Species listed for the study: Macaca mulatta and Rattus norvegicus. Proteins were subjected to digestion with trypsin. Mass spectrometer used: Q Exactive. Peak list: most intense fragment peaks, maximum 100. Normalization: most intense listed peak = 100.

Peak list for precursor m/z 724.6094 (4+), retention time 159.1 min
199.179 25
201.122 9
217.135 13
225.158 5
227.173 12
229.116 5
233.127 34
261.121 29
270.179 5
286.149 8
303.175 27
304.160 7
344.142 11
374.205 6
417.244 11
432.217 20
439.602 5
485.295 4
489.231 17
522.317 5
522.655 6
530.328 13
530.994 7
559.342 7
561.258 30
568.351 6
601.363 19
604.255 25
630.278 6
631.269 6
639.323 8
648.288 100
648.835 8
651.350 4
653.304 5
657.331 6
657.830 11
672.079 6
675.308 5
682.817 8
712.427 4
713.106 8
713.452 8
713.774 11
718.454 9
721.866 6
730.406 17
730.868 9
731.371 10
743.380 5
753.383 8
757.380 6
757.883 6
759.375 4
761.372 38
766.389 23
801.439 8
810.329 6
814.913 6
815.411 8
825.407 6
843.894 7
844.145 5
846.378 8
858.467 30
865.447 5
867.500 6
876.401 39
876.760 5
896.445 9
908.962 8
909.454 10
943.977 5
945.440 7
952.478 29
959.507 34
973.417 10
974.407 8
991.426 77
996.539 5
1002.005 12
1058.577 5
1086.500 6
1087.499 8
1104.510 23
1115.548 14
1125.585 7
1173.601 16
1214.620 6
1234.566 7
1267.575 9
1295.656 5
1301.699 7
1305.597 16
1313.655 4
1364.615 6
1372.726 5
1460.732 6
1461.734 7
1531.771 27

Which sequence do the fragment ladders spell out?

Precursor: m/z 724.6094; charge: 4+; neutral mass: 2894.408 Da.

y series, C-terminal residue first, counted from water plus a proton (19.018):
y2 303.175: +284.157 = a gap, perhaps Q + R
y3 432.217: +129.042 = E
y4 561.258: +129.041 = E
y5 648.288: +87.030 = S
y6 761.372: +113.084 = L/I
y7 876.401: +115.029 = D
y8 991.426: +115.025 = D
y9 1104.510: +113.084 = L/I
y10 1267.575: +163.065 = Y
y11 1364.615: +97.040 = P
MH+ - last y ion: 1530.80 = a gap, left open

b ions in order from the N-terminus, measured from a proton (1.007):
b2 227.173: +226.166 = maybe L/I + L/I
b 867.500: +640.327 = a gap, left open
b 996.539: +129.039 = E
b 1125.585: +129.046 = E
b 1313.655: +188.070 = a gap, perhaps G + M, or S + T
b 1460.732: +147.077 = F
b 1531.771: +71.039 = A

These singly charged ions give only part of the sequence: [226.166][640.327]EE[188.070]FAPYLDDLSEE[284.157]. Read L as L or I.

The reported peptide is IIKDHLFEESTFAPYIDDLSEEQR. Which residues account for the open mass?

II accounts for the 226.166 gap (calc. 226.168).
KDHLF accounts for the 640.327 gap (calc. 640.333).
ST accounts for the 188.070 gap (calc. 188.080).
QR accounts for the 284.157 gap (calc. 284.160).
Total: 2894.397 Da calculated, 2894.408 Da from the precursor.

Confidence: very high
Peak assignments: 199.18 -> a2 | 201.12 -> int. LS | 227.17 -> b2 | 229.12 -> int. ID | 233.13 -> int. PY-CO | 261.12 -> int. PY | 286.15 -> y2-NH3 | 303.18 -> y2 | 344.14 -> int. IDD | 374.21 -> int. PYI | 432.22 -> y3 | 489.23 -> int. PYID | 561.26 -> y4 | 604.26 -> int. PYIDD | 630.28 -> y5-H2O | 631.27 -> y5-NH3 | 648.29 -> y5 | 657.33 -> b11(2+) | 682.82 -> y11(2+) | 721.87 -> b12-H2O(2+) | 730.87 -> b12(2+) | 731.37 -> b12(2+) 13C | 757.38 -> b13-H2O(2+) | 757.88 -> b13-NH3(2+) | 761.37 -> y6 | 766.39 -> b13(2+) | 814.91 -> b14(2+) | 815.41 -> b14(2+) 13C | 867.50 -> b7 | 876.40 -> y7 | 896.45 -> b15(2+) | 943.98 -> b16-H2O(2+) | 973.42 -> y8-H2O | 974.41 -> y8-NH3 | 991.43 -> y8 | 996.54 -> b8 | 1086.50 -> y9-H2O | 1104.51 -> y9 | 1115.55 -> b19-H2O(2+) | 1125.59 -> b9 | 1267.58 -> y10 | 1295.66 -> b11-H2O | 1313.66 -> b11 | 1364.62 -> y11 | 1460.73 -> b12 | 1461.73 -> b12 13C | 1531.77 -> b13